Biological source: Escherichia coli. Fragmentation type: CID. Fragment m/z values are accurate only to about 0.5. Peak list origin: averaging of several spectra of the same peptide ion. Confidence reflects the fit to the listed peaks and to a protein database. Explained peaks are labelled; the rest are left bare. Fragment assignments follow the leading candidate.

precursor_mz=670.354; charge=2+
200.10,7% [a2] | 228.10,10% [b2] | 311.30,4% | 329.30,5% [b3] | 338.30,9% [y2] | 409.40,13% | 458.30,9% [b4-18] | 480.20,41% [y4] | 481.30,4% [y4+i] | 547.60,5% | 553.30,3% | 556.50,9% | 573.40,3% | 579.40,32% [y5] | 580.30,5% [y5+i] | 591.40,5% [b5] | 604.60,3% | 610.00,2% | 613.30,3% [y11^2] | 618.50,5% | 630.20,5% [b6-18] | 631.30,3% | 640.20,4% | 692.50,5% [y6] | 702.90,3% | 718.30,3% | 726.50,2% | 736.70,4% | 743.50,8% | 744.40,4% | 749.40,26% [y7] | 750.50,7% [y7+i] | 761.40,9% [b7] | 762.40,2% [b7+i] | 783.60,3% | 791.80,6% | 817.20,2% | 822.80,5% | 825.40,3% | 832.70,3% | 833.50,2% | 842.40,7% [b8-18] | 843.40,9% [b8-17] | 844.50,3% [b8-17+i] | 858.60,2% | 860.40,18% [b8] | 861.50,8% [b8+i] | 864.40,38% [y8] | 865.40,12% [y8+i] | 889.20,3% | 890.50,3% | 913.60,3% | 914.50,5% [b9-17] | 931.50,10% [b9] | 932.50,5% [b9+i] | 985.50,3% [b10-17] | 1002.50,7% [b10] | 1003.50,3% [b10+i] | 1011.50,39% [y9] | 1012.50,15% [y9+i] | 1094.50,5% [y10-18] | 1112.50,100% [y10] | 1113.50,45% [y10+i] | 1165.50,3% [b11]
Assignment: NITFDGLVAAYR
Est. probability: 0.99
Elemental formula: C61H94N16O18 | Matched intensity: 82% | Bonds covered: 11 of 11 | Protein match: Methionine synthase (metH, P13009) | Stretches of unproven order: none